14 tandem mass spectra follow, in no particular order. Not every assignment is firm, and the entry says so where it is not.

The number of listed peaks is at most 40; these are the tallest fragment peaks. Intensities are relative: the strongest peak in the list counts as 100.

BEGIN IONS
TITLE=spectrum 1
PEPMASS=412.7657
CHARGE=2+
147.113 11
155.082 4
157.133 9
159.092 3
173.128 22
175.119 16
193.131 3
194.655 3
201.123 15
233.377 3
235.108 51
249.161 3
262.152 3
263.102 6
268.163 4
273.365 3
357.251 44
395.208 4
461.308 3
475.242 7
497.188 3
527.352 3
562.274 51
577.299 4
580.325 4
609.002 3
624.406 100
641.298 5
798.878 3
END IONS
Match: LSPGIPLK
Assignment confidence: 45%
Competing matches: -
Explained peaks: 147.113 y1 +K, 357.251 y3 +PL, 527.352 y5 +GI, 624.406 y6 +P, 201.123 b2 +LS, 173.128 a2, 155.082 int(PG), 268.163 int(PGI)

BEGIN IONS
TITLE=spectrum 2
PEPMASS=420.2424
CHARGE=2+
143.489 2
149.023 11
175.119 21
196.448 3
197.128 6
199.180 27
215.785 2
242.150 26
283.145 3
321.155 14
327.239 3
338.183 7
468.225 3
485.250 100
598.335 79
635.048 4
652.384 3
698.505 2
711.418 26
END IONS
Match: GALIFYR
Assignment confidence: 95%
Competing matches: -
Formula: C41H62N10O9 | Monoisotopic mass: 838.4701 Da | Intensity explained: 81% | Protein: Serine hydroxymethyltransferase (mel-32, P50432) | Residues the ladder does not order: G1-A2
Explained peaks: 175.119 y1 +R, 338.183 y2 +Y, 485.250 y3 +F, 598.335 y4 +I, 711.418 y5 +L, 242.150 b3 +GAL, 321.155 y2-17, 468.225 y3-17

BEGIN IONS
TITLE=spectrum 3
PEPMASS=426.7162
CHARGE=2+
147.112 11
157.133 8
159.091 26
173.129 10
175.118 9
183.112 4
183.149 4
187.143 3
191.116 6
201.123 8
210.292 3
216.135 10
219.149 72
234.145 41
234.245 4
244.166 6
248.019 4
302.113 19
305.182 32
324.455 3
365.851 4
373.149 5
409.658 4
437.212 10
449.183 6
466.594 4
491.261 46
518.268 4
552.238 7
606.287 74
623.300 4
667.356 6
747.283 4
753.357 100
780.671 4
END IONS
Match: VFDWASK
Assignment confidence: 99%
Competing matches: -
Formula: C41H57N9O11 | Monoisotopic mass: 851.4178 Da | Intensity explained: 78% | Protein: ATPase family AAA domain-containing protein 3 (atad-3, Q20748) | Residues the ladder does not order: none
Explained peaks: 147.112 y1 +K, 234.145 y2 +S, 305.182 y3 +A, 491.261 y4 +W, 606.287 y5 +D, 753.357 y6 +F, 216.135 y2-18, 219.149 a2, 302.113 int(DW), 373.149 int(DWA), 449.183 int(FDW), 159.091 Imm-W

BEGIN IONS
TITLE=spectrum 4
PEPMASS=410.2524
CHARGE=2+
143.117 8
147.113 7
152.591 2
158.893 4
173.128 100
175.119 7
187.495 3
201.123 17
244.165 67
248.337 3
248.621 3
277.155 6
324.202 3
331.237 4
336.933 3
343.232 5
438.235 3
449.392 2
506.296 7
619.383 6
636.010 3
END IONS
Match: SILYVPK
Assignment confidence: 90%
Competing matches: -
Formula: C40H66N8O10 | Monoisotopic mass: 818.4902 Da | Intensity explained: 82% | Protein: Endoplasmin homolog (enpl-1, Q22235) | Residues the ladder does not order: S1-I2
Explained peaks: 147.113 y1 +K, 244.165 y2 +P, 343.232 y3 +V, 506.296 y4 +Y, 619.383 y5 +L, 201.123 b2 +SI, 173.128 a2, 277.155 int(LY)

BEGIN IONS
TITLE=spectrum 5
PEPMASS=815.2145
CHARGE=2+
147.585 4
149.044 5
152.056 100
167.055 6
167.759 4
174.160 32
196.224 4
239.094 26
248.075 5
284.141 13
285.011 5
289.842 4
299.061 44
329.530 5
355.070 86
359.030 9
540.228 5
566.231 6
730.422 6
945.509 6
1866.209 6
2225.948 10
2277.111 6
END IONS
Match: not identified

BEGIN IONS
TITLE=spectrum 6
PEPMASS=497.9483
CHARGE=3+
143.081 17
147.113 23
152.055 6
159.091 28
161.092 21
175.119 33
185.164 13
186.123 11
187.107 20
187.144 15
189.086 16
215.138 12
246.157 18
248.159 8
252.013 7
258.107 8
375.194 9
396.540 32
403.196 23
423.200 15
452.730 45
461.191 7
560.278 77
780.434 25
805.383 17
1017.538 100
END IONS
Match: unassigned

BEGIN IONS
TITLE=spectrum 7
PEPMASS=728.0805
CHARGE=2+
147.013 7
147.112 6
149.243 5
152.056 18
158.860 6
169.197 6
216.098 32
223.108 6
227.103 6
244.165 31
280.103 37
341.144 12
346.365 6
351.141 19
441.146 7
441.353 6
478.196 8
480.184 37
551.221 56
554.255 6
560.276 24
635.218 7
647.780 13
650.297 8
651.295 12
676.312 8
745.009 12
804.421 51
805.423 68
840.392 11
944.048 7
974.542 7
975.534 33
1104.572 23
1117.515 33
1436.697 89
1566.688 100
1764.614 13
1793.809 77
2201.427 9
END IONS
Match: unassigned

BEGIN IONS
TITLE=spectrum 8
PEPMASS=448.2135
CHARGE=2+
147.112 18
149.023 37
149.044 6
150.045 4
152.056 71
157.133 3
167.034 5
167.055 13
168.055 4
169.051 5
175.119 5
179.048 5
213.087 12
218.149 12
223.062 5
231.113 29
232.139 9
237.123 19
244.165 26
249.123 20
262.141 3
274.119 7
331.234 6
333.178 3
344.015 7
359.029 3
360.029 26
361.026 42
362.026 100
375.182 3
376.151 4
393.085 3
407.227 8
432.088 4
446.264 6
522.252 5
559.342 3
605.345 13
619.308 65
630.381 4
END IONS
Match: EFPDYPK
Assignment confidence: 85%
Competing matches: -
Formula: C43H58N8O13 | Monoisotopic mass: 894.4123 Da | Intensity explained: 24% | Protein: Probable very-long-chain enoyl-CoA reductase art-1 (art-1, Q9N5Y2) | Residues the ladder does not order: E1-F2
Explained peaks: 147.112 y1 +K, 244.165 y2 +P, 407.227 y3 +Y, 522.252 y4 +D, 619.308 y5 +P, 375.182 y6-17^2+, 249.123 a2, 376.151 int(PDY)

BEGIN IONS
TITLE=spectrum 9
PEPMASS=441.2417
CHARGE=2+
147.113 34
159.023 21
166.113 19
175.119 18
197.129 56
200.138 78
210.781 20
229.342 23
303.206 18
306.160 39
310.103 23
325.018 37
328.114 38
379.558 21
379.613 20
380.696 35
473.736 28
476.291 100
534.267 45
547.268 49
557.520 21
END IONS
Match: no peptide assigned

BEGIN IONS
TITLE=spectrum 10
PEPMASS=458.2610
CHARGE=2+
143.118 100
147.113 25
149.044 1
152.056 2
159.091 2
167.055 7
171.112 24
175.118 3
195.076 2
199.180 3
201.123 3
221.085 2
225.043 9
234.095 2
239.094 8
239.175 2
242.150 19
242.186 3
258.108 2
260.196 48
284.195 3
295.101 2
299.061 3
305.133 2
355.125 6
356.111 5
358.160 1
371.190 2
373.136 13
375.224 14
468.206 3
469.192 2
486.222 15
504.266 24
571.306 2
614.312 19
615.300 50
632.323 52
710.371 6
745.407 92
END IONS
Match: GLIQEDLK
Assignment confidence: 95%
Competing matches: -
Formula: C40H70N10O14 | Monoisotopic mass: 914.5073 Da | Intensity explained: 88% | Residues the ladder does not order: G1-L2
Explained peaks: 147.113 y1 +K, 260.196 y2 +L, 375.224 y3 +D, 504.266 y4 +E, 632.323 y5 +Q, 745.407 y6 +I, 171.112 b2 +GL, 284.195 b3 +I, 242.186 y2-18, 614.312 y5-18, 615.300 y5-17, 143.118 a2, 242.150 int(IQ), 258.108 int(QE), 355.125 int(QED-18), 358.160 int(EDL), 371.190 int(IQE), 373.136 int(QED), 486.222 int(IQED)

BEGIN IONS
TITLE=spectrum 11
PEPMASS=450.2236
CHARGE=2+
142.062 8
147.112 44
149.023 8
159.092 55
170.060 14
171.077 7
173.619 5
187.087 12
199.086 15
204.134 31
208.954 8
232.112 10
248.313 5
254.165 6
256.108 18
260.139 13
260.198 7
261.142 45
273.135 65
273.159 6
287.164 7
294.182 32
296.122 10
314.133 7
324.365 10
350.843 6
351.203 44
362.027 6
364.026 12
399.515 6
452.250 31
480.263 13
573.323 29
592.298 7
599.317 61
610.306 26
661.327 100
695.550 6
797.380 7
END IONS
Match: NWFTFGK
Assignment confidence: 90%
Competing matches: -
Formula: C45H58N10O10 | Monoisotopic mass: 898.4337 Da | Intensity explained: 41% | Protein: Caveolin-1 (cav-1, Q94051) | Residues the ladder does not order: N1-W2
Explained peaks: 147.112 y1 +K, 204.134 y2 +G, 351.203 y3 +F, 452.250 y4 +T, 599.317 y5 +F, 273.135 a2, 159.092 Imm-W

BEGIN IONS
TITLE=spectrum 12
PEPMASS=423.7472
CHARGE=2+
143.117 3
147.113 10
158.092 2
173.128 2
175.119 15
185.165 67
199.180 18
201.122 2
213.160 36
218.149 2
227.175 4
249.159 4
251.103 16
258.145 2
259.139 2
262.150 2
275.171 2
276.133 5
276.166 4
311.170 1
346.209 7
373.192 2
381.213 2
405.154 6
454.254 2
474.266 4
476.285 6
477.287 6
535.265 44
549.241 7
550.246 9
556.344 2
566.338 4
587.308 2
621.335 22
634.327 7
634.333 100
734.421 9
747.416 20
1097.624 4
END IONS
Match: VLVLC(cam)SR
Assignment confidence: 90%
Competing matches: -
Formula: C36H67N11O10S | Monoisotopic mass: 845.4793 Da | Intensity explained: 63% | Protein: Ribosome biogenesis protein BRX1 homolog (K12H4.3, P34524) | Residues the ladder does not order: L4-C5
Explained peaks: 175.119 y1 +R, 262.150 y2 +S, 535.265 y4 +LC(cam), 634.333 y5 +V, 747.416 y6 +L, 213.160 b2 +VL, 158.092 y1-17, 405.154 y3-17, 185.165 a2, 373.192 int(VLC(cam))

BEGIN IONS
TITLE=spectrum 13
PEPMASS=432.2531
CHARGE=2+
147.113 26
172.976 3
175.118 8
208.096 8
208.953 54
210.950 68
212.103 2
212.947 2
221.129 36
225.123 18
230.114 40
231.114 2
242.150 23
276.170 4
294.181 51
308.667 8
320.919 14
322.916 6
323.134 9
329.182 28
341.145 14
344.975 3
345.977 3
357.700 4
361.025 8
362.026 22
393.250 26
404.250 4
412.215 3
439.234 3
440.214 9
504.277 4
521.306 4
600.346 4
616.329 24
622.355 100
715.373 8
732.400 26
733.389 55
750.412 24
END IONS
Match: LQTQVFK
Assignment confidence: 95%
Competing matches: -
Formula: C40H66N10O11 | Monoisotopic mass: 862.4913 Da | Intensity explained: 57% | Protein: Small ribosomal subunit protein uS4 (rps-9, Q20228) | Residues the ladder does not order: none
Explained peaks: 147.113 y1 +K, 294.181 y2 +F, 393.250 y3 +V, 521.306 y4 +Q, 622.355 y5 +T, 750.412 y6 +Q, 242.150 b2 +LQ, 276.170 y2-18, 504.277 y4-17, 732.400 y6-18, 733.389 y6-17, 225.123 b2-17, 212.103 int(QT-18), 230.114 int(QT), 329.182 int(TQV)

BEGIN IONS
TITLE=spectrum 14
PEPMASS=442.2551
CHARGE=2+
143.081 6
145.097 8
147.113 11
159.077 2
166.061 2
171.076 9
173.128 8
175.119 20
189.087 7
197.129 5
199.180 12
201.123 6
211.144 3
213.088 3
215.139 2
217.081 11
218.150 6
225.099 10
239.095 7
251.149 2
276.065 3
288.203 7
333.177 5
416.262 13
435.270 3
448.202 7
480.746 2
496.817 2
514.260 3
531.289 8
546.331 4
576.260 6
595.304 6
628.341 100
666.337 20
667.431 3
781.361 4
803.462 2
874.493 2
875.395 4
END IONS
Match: AAIPDQIR
Assignment confidence: 95%
Competing matches: -
Formula: C38H66N12O12 | Monoisotopic mass: 882.4923 Da | Intensity explained: 47% | Protein: Monensin-resistant homolog 2 (mon-2, Q19338) | Residues the ladder does not order: none
Explained peaks: 175.119 y1 +R, 288.203 y2 +I, 416.262 y3 +Q, 531.289 y4 +D, 628.341 y5 +P, 143.081 b2 +AA, 514.260 y4-17, 211.144 int(IP), 213.088 int(PD)

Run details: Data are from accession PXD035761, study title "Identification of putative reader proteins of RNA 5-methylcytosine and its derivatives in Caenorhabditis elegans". The sample was obtained from Caenorhabditis elegans. The peptides result from digestion with trypsin. These spectra were measured on Q Exactive. Processing: isotope clusters collapsed and converted to charge 1; other peaks left as measured.